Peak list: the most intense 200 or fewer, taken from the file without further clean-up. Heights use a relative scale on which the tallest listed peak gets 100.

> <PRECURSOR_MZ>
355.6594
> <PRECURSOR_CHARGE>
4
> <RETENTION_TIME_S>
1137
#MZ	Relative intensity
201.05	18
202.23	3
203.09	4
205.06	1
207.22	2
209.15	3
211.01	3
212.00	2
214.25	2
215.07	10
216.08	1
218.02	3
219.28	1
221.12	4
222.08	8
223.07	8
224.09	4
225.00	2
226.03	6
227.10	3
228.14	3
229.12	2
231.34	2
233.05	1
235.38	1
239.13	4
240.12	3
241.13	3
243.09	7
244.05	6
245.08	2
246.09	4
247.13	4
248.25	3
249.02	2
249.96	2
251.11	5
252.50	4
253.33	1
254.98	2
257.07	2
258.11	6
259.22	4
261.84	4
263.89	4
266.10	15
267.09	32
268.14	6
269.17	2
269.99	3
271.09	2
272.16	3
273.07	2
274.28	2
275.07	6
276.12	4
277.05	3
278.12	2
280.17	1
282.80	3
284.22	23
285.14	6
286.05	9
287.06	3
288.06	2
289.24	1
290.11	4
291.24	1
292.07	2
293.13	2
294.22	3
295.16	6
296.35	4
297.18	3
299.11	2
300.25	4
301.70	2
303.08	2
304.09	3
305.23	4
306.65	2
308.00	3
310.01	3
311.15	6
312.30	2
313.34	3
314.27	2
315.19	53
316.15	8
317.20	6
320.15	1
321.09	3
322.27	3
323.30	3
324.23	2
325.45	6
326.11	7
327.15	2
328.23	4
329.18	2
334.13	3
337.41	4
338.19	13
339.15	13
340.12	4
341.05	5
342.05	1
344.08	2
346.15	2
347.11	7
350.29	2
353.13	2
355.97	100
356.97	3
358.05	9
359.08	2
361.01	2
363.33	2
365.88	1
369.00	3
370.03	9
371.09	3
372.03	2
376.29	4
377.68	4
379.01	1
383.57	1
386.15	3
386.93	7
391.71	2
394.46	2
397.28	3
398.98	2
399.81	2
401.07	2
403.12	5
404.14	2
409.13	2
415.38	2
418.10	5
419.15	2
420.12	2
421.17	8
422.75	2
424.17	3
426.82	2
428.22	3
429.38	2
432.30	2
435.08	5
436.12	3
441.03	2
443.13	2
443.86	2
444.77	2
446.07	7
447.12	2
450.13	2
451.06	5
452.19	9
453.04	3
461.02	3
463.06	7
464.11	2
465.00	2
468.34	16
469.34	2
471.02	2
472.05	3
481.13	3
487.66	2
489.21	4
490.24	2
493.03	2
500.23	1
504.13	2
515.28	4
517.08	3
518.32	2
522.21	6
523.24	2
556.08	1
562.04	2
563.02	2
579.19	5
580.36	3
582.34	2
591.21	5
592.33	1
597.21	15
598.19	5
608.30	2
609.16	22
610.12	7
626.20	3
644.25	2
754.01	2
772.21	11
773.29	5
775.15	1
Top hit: AENMAMYSTHHK (near certain)
Modifications: none | Calculated monoisotopic mass: 1418.6071 Da | Precursor mass error: +1.0 ppm | Share of listed intensity explained: 24% | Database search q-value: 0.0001 | Protein: Ferredoxin--NADP reductase 1 (ycgT, O31475) | Protein positions: 320-331 | Precursor neutral mass: 1418.608 Da
Matched peaks: [(284.22, "y2+"), (421.17, "y3+"), (522.21, "y4+"), (609.16, "y5+"), (772.21, "y6+"), (386.93, "y6++"), (452.19, "y7++"), (201.05, "b2+"), (315.19, "b3+"), (446.07, "b4+"), (266.10, "y2-H2O+"), (267.09, "y2-NH3+"), (447.12, "b4+ isotope"), (523.24, "y4+ isotope"), (610.12, "y5+ isotope"), (773.29, "y6+ isotope")]

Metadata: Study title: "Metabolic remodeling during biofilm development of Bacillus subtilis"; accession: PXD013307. Species sampled: Bacillus subtilis subsp. subtilis NCIB 3610 = ATCC 6051 = DSM 10. Conditions of this sample: strain: NCIB 3610; material: pellicle biofilm cells; time: 28 h. Digestion protease: trypsin. Precursors were fragmented using HCD. Fragments were measured at unit resolution, so match them within 0.5 m/z.